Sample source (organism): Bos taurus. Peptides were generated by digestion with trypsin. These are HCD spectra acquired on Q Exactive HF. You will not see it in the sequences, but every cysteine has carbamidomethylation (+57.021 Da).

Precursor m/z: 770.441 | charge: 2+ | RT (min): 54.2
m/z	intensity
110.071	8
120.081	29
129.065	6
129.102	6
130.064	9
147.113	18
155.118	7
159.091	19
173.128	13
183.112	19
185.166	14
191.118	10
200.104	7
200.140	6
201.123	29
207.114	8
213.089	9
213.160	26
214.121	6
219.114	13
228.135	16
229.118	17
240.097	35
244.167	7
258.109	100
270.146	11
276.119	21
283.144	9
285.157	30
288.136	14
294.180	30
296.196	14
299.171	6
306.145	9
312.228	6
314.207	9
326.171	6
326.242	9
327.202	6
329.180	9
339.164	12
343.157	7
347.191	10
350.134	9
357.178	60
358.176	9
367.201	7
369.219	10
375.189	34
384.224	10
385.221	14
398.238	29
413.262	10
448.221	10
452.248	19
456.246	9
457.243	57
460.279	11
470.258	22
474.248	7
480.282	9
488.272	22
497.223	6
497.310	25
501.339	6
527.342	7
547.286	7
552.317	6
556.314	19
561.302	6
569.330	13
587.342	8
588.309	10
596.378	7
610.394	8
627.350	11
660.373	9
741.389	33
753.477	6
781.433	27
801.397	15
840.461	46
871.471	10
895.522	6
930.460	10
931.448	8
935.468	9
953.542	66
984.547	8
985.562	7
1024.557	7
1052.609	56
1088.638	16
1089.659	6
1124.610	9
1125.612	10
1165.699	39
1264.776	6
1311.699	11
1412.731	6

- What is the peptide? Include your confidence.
  SSTVLVLVNAVYFK, 99%

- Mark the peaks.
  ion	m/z
b3-H2O	258.109
y8	953.542
b4-H2O	357.178
y3	457.243
y9	1052.609
y7	840.461
y10	1165.699
b4	375.189
y6	741.389
y2	294.180
internal-VNA	285.157
imm. F	120.081
internal-TV	201.123
internal-LVNA	398.238
internal-VL	213.160
b5-H2O	470.258
b5	488.272
b3	276.119
internal-TV-H2O	183.112
y4	556.314
y1	147.113
internal-TVL-H2O	296.196
internal-VL-CO	185.166
internal-TV-CO	173.128
b6-H2O	569.330
y5	627.350
a5	460.279
a4	347.191
internal-NAVY	448.221
internal-VNAV	384.224
internal-LVL	326.242
internal-TVL	314.207
b6	587.342
internal-VLV	312.228
internal-VN	214.121
y11	1264.776
internal-LVN	327.202
y1-H2O	129.102
b9-H2O	895.522
Likely also present: LDLNLGAQATWTELPWLHTK (3+, m/z 769.74): b2 229.118, y3 385.221, b4 456.246, y6 781.433, y9 1124.610